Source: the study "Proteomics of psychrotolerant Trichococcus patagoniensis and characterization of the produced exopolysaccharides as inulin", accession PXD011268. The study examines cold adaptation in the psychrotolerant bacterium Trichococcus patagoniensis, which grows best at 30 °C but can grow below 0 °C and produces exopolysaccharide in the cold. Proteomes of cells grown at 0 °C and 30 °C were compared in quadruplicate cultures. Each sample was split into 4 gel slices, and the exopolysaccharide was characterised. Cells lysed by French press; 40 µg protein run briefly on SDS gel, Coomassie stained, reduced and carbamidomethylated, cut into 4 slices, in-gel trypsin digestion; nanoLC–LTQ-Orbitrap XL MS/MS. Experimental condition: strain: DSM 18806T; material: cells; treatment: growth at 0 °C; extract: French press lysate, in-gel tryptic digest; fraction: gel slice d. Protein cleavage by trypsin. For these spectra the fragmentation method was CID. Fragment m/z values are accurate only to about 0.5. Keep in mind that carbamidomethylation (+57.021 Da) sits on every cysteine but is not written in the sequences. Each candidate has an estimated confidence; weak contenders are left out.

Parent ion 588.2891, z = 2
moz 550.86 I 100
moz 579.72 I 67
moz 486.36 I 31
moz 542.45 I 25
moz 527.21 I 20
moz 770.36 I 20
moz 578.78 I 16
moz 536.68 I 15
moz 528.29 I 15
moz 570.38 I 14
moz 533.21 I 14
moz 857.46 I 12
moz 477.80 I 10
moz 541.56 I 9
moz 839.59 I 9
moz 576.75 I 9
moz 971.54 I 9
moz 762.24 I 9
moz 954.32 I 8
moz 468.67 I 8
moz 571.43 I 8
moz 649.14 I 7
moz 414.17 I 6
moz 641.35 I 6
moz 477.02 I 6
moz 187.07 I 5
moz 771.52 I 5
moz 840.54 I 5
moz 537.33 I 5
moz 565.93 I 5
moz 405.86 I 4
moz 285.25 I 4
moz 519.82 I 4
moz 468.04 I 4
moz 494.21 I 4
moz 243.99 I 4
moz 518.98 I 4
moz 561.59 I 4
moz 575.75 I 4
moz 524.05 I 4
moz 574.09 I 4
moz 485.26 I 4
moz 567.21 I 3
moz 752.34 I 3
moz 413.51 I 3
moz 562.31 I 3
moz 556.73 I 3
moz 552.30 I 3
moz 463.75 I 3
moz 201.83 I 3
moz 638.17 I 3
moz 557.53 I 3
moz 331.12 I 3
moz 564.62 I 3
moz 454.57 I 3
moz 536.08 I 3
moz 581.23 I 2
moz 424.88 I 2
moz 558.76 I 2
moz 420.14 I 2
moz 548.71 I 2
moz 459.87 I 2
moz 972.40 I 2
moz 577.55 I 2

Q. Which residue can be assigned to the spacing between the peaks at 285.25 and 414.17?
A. Here the gap is 128.92, a match for glutamate (E) with its residue mass of 129.04.

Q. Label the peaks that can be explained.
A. 649.14 = y7+, 762.24 = y8+ +I, 285.25 = b2+ +RK, 414.17 = b3+ +E, 527.21 = b4+ +I, 641.35 = b6+ +GG, 770.36 = b7+ +E, 857.46 = b8+ +S, 971.54 = b9+ +N, 486.36 = b9++, 550.86 = b10++ +E, 187.07 = y2-H2O+, 574.09 = y6-H2O+, 567.21 = b5-NH3+, 752.34 = b7-H2O+, 954.32 = b9-NH3+, 579.72 = p-H2O++, 771.52 = b7+ M+1, 972.40 = b9+ M+1

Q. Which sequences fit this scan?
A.
#1 RKEIGGESNEG: 0.99

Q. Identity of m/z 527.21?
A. Peak at m/z 527.21, assigned b4+: the first 4 residues (RKEI), charge 1+.

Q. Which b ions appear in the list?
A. b2, b3, b4, b6, b7, b8, b9 and b10.

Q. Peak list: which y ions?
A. y7 and y8.